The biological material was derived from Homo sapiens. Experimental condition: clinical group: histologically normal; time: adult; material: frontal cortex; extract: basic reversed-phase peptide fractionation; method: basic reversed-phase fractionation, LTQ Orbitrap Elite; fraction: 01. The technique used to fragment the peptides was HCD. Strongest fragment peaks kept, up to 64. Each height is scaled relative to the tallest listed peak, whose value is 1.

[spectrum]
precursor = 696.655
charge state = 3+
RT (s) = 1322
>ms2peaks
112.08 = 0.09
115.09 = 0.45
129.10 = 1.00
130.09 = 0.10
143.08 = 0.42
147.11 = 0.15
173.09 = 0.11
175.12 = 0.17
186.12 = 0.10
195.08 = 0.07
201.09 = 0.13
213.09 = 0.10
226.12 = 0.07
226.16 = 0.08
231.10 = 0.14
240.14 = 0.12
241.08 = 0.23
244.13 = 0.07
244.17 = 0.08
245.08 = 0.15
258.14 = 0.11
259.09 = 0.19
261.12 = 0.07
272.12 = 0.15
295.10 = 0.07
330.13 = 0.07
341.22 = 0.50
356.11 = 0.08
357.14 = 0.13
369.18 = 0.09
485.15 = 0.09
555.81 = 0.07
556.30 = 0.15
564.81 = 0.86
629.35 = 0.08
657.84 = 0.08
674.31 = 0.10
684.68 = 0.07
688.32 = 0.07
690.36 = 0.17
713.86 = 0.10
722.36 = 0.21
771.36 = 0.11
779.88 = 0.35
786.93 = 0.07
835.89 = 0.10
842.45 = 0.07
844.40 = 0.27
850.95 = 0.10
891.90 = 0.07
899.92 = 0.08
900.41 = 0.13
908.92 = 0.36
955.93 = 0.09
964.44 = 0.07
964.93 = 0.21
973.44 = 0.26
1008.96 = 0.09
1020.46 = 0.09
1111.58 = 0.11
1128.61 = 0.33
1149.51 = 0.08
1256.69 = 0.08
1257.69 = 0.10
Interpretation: AAEEEDEADPKRQKTENGA
Confidence in the match: 0.99
Molecular formula: C83H134N26O37
Protein match: Parathymosin (PTMS, P20962)
Position in protein: 82-100
Measured neutral mass: 2086.943 Da
Order not fixed by the main ion series: A8-D9, P10-E16, N17-A19
Ion assignments:
y3	261.12
y10	1128.61
y10++	564.81
y12++	657.84
y13++	722.36
y14++	779.88
y15++	844.40
y16++	908.92
y17++	973.44
y18++	1008.96
b2	143.08
b3	272.12
y10-NH3	1111.58
y10-H2O++	555.81
y10-NH3++	556.30
y14-NH3++	771.36
y15-NH3++	835.89
y16-H2O++	899.92
y16-NH3++	900.41
y17-H2O++	964.44
y17-NH3++	964.93
a2	115.09
a3	244.13
internal AE-CO	173.09
internal AE	201.09
internal DP	213.09
internal PK	226.16
internal TE	231.10
internal EE-H2O	241.08
internal ED	245.08
internal EE	259.09
internal AEE	330.13